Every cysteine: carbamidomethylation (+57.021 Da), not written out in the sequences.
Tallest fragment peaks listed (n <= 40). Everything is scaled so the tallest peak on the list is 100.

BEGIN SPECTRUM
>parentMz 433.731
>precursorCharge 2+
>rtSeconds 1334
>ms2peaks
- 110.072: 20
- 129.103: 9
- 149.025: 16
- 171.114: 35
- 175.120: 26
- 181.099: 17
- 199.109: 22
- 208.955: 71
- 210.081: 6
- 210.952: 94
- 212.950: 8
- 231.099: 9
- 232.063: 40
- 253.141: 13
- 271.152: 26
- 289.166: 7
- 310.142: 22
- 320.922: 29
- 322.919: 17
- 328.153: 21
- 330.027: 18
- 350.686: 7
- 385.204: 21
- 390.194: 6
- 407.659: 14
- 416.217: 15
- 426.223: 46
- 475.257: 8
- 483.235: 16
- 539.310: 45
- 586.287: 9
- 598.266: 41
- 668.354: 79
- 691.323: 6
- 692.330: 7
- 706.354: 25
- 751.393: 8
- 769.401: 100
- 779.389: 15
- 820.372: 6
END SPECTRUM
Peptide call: PTEIHNR
Estimated probability: 99%
Other contenders: none close
Modified residues: none
Theoretical neutral mass: 865.4406 Da
Order not fixed by the main ion series: none
Peak labels: 175.120 [y1]; 289.166 [y2]; 426.223 [y3]; 539.310 [y4]; 668.354 [y5]; 769.401 [y6]; 385.204 [y6++]; 199.109 [b2]; 328.153 [b3]; 271.152 [y2-H2O]; 751.393 [y6-H2O]; 181.099 [b2-H2O]; 310.142 [b3-H2O]; 171.114 [a2]; 231.099 [int. TE]; 110.072 [imm H]

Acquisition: organism=Homo sapiens. Fragmentation = HCD.